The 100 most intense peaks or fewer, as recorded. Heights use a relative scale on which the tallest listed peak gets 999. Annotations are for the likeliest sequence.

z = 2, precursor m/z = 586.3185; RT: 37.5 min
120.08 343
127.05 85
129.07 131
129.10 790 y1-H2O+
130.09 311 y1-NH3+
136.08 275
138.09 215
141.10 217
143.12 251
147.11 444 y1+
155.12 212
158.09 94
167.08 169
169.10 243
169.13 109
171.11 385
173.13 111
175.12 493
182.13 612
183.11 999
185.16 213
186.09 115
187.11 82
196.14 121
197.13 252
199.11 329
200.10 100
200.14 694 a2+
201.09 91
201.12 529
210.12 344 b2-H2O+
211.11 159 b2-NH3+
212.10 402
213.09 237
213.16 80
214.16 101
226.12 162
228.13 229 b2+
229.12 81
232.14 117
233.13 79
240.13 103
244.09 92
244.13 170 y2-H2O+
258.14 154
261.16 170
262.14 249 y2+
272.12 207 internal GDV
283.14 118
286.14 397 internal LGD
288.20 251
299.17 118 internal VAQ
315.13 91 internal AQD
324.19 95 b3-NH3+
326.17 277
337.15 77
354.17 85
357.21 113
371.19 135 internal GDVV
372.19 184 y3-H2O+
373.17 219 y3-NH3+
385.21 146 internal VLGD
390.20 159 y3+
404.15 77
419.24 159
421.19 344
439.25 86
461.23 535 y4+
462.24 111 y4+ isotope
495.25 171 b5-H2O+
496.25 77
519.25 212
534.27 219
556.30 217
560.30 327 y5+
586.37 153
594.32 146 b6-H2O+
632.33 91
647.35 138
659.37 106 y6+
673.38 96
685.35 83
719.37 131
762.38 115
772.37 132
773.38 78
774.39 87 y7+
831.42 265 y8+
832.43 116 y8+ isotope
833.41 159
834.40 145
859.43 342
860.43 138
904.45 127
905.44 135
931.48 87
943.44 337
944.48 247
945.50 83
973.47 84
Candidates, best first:
- QVLGDVVAQDK: confident, 99%
Modified residues: none
Chemical formula: C50H86N14O18
Cleavages seen: 9 of 10
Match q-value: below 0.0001
From protein: Small-conductance mechanosensitive channel (PMI2038, B4F0Y1)
Probable second peptide in the scan: TPNPDILC(cam)NK [z=2] - 199.11 (b2+) | 261.16 (y2+) | 421.19 (y3+) | 534.27 (y4+) | 647.35 (y5+) | 762.38 (y6+) | 859.43 (y7+)

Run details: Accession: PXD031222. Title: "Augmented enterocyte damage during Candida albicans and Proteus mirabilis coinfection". The study's record names Candida albicans and Proteus mirabilis HI4320. Sample conditions: strain: HI4320; medium: KBM cell culture medium; treatment: none (unconditioned medium); time: 5 h. The proteins had been digested by trypsin. Spectra from Q Exactive HF.